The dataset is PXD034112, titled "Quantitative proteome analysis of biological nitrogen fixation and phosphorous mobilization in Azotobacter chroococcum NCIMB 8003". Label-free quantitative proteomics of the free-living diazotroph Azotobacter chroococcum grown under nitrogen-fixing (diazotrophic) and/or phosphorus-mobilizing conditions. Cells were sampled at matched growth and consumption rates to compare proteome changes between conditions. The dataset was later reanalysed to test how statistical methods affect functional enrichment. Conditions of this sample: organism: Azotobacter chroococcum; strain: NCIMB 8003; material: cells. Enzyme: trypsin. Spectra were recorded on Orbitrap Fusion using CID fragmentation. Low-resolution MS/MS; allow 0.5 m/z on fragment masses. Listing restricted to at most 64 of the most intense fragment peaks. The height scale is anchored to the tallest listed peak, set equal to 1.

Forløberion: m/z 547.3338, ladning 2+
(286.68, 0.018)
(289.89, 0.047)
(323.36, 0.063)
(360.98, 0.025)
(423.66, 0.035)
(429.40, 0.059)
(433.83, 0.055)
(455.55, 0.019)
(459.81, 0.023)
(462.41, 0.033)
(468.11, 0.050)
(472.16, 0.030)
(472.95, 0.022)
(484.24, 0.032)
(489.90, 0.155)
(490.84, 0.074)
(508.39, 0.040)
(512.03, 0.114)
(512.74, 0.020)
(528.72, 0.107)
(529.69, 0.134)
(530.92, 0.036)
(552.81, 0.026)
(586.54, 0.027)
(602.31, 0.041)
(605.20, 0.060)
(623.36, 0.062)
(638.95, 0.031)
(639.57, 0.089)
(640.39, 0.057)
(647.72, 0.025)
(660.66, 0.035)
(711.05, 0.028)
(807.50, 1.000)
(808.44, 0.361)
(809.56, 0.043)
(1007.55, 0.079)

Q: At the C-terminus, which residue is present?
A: R (arginine).

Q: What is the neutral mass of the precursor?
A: That works out to 1092.653 Da: (m/z − 1.00728) × 2.

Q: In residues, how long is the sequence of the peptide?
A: The peptide is 11 residues long.

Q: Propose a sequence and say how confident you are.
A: SAKPAPAPAKR
Chance of being right: 95%

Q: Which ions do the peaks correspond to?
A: 623.36: b7, 639.57: y6, 807.50: y8, 808.44: y8 13C

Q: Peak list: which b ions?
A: b7.

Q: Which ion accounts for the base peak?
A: m/z 807.50 = y8; the last 8 residues (PAPAPAKR), charge 1+.

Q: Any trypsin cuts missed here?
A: The peptide has 1, after K10.